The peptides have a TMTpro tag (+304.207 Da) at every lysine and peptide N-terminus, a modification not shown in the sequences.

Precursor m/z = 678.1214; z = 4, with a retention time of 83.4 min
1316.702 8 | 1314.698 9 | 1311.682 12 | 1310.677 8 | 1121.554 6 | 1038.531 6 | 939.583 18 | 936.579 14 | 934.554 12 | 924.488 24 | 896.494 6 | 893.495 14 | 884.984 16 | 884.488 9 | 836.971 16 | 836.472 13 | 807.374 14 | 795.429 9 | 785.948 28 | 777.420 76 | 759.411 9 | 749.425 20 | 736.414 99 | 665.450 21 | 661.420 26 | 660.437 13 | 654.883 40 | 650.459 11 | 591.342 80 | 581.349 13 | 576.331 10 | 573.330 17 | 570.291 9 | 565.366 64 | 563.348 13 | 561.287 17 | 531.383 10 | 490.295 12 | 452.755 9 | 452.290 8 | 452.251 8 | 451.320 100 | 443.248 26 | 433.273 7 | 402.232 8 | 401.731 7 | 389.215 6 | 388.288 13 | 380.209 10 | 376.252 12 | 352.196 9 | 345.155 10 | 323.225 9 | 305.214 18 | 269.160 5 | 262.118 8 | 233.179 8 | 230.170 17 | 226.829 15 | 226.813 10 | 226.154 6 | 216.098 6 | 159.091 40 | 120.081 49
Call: AGGTWFNTVYFARPGDTLK (0.99)
PTMs: only the fixed ones; Molecular formula: C114[13C]14H191N27[15N]4O33; Calculated monoisotopic mass: 2708.4572 Da; From protein: LysM domain-containing protein (Bd0063, Q6MRL4); Location: 185-203; Neutral mass: 2708.456 Da
Annotation:
120.081: immonium F
159.091: immonium W
216.098: int(NT)
262.118: int(FN)
305.214: whole tag
345.155: int(GTW)
376.252: b1
433.273: b2
451.320: y1
490.295: b3
563.348: a4
573.330: b4-H2O
581.349: y8 2+
591.342: b4
654.883: y9 2+
665.450: y3
736.414: y10 2+
749.425: a5
759.411: b5-H2O
777.420: b5
785.948: y11 2+
836.472: y12 2+
836.971: y12 2+ isotope
884.488: y13-H2O 2+
884.984: y13-NH3 2+
893.495: y13 2+
896.494: a6
924.488: b6
934.554: y6
1038.531: b7

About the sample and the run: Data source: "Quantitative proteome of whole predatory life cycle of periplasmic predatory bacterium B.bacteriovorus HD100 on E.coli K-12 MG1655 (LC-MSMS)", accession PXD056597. Sample origin: Bdellovibrio bacteriovorus HD100. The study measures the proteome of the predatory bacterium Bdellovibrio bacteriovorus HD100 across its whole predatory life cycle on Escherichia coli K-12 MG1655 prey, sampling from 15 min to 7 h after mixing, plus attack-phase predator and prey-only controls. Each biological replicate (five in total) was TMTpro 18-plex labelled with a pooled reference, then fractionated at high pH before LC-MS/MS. Sample details: strain: HD100 and K-12 MG1655; material: cell pellet; genotype: wild type; medium: Ca/HEPES buffer. Digestion protease: trypsin. Instrument of acquisition: Orbitrap Fusion Lumos.